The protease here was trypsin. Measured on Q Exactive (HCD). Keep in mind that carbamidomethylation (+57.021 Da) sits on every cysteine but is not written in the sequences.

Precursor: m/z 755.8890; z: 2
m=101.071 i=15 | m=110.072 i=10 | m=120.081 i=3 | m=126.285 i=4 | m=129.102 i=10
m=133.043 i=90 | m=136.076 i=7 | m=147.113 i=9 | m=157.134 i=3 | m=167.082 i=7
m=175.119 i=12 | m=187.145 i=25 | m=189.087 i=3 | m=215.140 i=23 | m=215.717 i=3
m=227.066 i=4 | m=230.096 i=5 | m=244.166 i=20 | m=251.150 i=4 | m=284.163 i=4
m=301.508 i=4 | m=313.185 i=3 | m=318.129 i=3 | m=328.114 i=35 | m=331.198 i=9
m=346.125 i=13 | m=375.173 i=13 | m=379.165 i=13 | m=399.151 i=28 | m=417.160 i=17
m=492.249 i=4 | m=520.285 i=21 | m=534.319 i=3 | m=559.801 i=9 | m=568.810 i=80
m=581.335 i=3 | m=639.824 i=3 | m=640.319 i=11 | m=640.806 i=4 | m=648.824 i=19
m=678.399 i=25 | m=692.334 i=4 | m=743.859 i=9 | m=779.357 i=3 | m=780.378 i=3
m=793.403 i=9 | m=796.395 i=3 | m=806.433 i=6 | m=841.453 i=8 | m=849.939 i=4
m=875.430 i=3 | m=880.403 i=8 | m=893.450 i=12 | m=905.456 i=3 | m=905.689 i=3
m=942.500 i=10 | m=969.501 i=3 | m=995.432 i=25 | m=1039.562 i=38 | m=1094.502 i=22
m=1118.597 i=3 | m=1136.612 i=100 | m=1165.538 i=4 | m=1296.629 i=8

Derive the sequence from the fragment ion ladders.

Precursor (2+) at m/z 755.8890: neutral mass 1509.763 Da.

y-ion series, C-terminus onward, starting at 19.018 (water plus a proton):
y1 147.113: +128.095 = K
y2 244.166: +97.053 = P
y3 331.198: +87.032 = S
y5 581.335: +250.137 = a gap that may be H + L/I (this step gives no order)
y6 678.399: +97.064 = P
y7 841.453: +163.054 = Y
y8 942.500: +101.047 = T
y9 1039.562: +97.062 = P
y10 1136.612: +97.050 = P
y11 1296.629: +160.017 = C(+57.02)
Gap between the last y ion and the whole peptide (MH+): 214.14 = a gap that may be L/I + T (this step gives no order)

b ladder from the N-terminus, baseline proton = 1.007:
b2 215.140: +214.133 = a gap that may be L/I + T (this step gives no order)
b3 375.173: +160.033 = C(+57.02)

Combined: [gap 214.133]CPPTYP[gap 250.137]SPK. These steps give only the mass of each gap.

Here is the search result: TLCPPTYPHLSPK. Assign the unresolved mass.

- TL: calculated 214.132, observed 214.133
- HL: calculated 250.143, observed 250.137
Calculated mass 1509.765 Da; observed 1509.763 Da.

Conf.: very strong, 99%
Fragment matches:
- 147.113: y1
- 244.166: y2
- 331.198: y3
- 581.335: y5
- 678.399: y6
- 841.453: y7
- 942.500: y8
- 1039.562: y9
- 520.285: y9(2+)
- 1136.612: y10
- 568.810: y10(2+)
- 1296.629: y11
- 648.824: y11(2+)
- 215.140: b2
- 375.173: b3
- 129.102: y1-H2O
- 313.185: y3-H2O
- 1118.597: y10-H2O
- 559.801: y10-H2O(2+)
- 639.824: y11-H2O(2+)
- 640.319: y11-NH3(2+)
- 187.145: a2
- 251.150: internal HL
- 110.072: H immonium
- 133.043: C(cam) immonium
- 136.076: Y immonium